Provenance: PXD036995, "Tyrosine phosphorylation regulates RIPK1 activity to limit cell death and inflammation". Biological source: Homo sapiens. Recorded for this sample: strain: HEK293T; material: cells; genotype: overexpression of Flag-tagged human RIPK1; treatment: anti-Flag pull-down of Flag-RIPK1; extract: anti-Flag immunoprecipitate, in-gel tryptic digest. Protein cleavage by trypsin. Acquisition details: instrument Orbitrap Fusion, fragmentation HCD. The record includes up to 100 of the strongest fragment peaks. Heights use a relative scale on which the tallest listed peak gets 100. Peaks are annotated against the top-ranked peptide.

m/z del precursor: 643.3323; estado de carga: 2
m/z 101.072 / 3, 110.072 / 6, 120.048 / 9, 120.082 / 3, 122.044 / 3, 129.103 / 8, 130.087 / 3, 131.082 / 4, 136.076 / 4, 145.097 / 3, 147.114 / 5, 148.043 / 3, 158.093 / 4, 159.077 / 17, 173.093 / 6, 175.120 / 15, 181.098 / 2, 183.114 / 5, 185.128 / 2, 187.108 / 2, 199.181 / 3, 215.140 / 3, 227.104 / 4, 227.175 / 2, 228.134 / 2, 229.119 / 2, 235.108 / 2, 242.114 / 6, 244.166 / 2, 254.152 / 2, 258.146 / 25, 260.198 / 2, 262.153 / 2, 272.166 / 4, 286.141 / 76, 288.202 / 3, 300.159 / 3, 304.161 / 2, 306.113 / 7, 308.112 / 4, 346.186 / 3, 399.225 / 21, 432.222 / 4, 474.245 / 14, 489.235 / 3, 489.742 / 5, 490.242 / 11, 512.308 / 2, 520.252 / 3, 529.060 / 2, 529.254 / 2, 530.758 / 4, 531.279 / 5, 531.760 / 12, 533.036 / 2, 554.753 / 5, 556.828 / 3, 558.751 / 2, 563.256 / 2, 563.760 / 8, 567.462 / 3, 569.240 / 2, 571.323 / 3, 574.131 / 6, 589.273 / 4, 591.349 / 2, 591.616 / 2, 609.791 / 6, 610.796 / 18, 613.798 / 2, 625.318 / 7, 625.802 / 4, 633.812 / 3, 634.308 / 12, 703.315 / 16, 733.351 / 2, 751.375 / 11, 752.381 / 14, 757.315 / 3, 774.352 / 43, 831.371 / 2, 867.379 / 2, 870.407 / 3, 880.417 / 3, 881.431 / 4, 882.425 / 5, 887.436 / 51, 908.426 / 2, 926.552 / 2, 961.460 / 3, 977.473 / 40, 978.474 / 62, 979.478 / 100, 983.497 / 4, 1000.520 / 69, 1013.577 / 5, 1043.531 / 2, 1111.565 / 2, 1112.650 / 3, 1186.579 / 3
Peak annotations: {"immonium Q": 101.07, "y1-NH3": 158.09, "y1": 175.12, "int(IA)": 185.13, "int(II-CO)": 199.18, "int(II)": 227.18, "a2": 258.15, "b2": 286.14, "int(E(cam)I)": 300.16, "y3": 346.19, "b3": 399.23, "y4": 474.25, "b4": 512.31, "y5": 589.27, "y6": 703.32, "y7": 774.35, "y8-NH3": 870.41, "y8": 887.44, "y9-NH3": 983.50, "y9": 1000.52, "y10": 1186.58}
Peptide: VE(cam)IIANDQGNR
Estimated confidence: 0.35
Runners-up: VE(cam)ILANDQGNR 0.35; (cam)-VEIIANDQGNR 0.15
Neutral mass: 1284.650 Da